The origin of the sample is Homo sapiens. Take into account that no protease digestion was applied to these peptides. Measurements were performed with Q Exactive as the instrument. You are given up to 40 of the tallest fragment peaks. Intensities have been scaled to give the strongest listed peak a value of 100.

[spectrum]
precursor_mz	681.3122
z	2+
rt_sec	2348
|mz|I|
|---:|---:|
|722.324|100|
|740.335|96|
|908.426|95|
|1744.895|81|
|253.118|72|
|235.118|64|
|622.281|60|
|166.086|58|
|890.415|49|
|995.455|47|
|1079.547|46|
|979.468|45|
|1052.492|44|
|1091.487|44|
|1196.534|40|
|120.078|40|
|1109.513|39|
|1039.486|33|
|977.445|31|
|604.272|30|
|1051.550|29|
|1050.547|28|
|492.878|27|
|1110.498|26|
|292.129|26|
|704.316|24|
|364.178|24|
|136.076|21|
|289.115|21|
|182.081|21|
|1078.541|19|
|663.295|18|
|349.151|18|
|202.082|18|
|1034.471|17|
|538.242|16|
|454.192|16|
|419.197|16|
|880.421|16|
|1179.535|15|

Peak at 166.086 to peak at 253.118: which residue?
Peak-to-peak difference 87.032; matches serine (S), residue mass 87.032.

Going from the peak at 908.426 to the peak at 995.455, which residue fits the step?
Spacing 87.029 -> serine (S), residue mass 87.032.

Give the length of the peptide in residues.
The peptide has 14 residues.

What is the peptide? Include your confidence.
HPFSSPSPASGGSF, near certain, 99%

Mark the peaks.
[(120.078, "imm(F)"), (166.086, "y1"), (202.082, "int SGG"), (235.118, "b2"), (253.118, "y2"), (289.115, "int SGGS"), (292.129, "y3-H2O"), (349.151, "y4-H2O"), (364.178, "b3-H2O"), (419.197, "b8++"), (454.192, "y5"), (538.242, "b5-H2O"), (604.272, "y7-H2O"), (622.281, "y7"), (722.324, "b7-H2O"), (740.335, "b7"), (890.415, "b9-H2O"), (908.426, "b9"), (977.445, "b10-H2O"), (995.455, "b10"), (1034.471, "b11-H2O"), (1091.487, "b12-H2O"), (1196.534, "b13")]

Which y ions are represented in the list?
y1, y2, y5 and y7.

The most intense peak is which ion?
The peak at m/z 722.324 is b7-H2O: the first 7 residues (HPFSSPS), charge 1+ after loss of water.

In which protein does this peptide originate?
DNA cross-link repair 1A protein (DCLRE1A, Q6PJP8), residues 185 to 198.

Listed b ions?
b2, b7, b8, b9, b10 and b13.